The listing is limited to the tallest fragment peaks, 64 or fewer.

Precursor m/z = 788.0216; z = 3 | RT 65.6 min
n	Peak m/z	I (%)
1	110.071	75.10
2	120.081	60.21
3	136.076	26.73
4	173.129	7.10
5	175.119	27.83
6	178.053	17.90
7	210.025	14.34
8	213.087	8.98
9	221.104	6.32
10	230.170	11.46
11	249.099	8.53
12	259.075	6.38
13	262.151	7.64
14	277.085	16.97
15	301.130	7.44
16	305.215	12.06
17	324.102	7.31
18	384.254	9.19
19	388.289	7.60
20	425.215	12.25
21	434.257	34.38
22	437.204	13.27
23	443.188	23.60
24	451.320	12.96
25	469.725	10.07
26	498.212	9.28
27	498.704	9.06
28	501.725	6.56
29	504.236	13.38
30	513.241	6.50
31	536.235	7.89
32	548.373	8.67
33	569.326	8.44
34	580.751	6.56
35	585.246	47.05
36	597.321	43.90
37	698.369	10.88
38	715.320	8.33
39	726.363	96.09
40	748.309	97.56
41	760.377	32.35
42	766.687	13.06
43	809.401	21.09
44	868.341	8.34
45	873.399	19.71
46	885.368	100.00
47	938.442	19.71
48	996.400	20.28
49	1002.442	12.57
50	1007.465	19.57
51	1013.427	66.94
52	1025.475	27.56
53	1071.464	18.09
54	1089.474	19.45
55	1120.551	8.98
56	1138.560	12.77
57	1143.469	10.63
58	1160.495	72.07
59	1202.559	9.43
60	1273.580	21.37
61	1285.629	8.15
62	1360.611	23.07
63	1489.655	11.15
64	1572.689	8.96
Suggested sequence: (+304.21)-EYEM(+15.99)ESLFQHYC(+57.02)YSR
How sure: very high
Mods: a TMTpro tag on the N-terminus, oxidation on M4 and carbamidomethylation on C12 | Chemical formula: C98[13C]7H149N23[15N]2O33S2 | Calculated monoisotopic mass: 2361.0367 Da | Explained intensity: 83% | Cleavages seen: 14 of 14 | From protein: Xaa-Pro dipeptidase (Pepd, Q11136) | Species: Mus musculus | Measured neutral mass: 2361.043 Da
Peak labels:
885.368 y6
748.309 y5
726.363 b3
110.071 imm. H
1160.495 y8
1013.427 y7
120.081 imm. F
585.246 y4
597.321 b2
434.257 b1
175.119 y1
1025.475 b6-CH4SO
136.076 imm. Y
443.188 y6++
1360.611 y10
1273.580 y9
809.401 b4-CH4SO
996.400 y7-NH3
873.399 b4
938.442 b5-CH4SO
1089.474 b6
1071.464 b6-H2O
277.085 int. EM(+15.99)
766.687 precursor-CH4SO+++
1138.560 b7-CH4SO
1002.442 b5
425.215 y3
305.215 intact tag
1489.655 y11
698.369 a3
1143.469 y8-NH3
1202.559 b7
498.212 y7-H2O++
498.704 y7-NH3++
1572.689 y12-CH4SO
569.326 a2
868.341 y6-NH3
1285.629 b8-CH4SO
262.151 y2
301.130 int. HY
324.102 int. YC(+57.02)
580.751 y8++
259.075 int. EM(+15.99)-H2O

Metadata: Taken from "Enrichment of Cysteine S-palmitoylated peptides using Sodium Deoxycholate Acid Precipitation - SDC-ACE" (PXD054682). Species listed for the study: Acyrthosiphon pisum and Mus musculus. Sample details: material: tissue membrane protein fraction (pooled TMT mix of six tissues); tmt channels: kidney, heart, brain, liver, brown adipose tissue, white adipose tissue (2 replicates each), tissue mixture; extract: SDC-ACE enriched de-palmitoylated peptides; method: TMTpro labelling, high pH RP fractionation, Orbitrap Exploris 480, HCD; fraction: high pH fraction 04. The protease here was trypsin. Fragmentation was carried out by HCD.